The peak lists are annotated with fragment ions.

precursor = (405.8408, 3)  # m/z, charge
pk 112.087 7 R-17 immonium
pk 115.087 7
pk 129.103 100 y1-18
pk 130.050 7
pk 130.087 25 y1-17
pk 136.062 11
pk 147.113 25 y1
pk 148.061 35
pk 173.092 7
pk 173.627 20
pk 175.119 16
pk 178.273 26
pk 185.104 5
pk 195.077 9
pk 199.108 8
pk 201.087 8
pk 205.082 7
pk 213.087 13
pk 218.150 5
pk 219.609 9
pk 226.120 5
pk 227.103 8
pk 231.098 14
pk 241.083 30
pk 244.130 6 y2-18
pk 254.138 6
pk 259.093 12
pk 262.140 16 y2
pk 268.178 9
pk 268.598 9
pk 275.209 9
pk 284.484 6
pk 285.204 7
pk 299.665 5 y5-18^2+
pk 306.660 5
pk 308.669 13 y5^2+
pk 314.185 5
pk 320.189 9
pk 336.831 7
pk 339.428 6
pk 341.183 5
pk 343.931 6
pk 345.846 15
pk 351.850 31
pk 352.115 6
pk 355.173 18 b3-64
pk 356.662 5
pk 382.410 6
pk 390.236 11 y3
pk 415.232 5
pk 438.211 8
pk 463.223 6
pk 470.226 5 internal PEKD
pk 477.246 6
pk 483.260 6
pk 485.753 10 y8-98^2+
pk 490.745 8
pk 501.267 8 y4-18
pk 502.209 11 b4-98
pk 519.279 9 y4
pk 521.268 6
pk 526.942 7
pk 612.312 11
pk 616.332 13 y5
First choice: M(+15.99)DRT(+79.97)PEKDK
Reliability: almost certain, 99%
PTMs: oxidation on M1 and phosphorylation on T4
Molecular formula: C45H79N14O21PS
Share of listed intensity explained: 37%
Backbone bonds with an ion: 5 of 8
Observed mass: 1214.501 Da
Stretches of unproven order: M1-T4

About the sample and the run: The study's record names Saccharomyces cerevisiae and Homo sapiens. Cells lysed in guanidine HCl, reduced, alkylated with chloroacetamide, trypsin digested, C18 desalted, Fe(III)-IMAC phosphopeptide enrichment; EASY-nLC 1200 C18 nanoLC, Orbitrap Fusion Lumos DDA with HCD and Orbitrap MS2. The spectra were recorded on Orbitrap Fusion Lumos.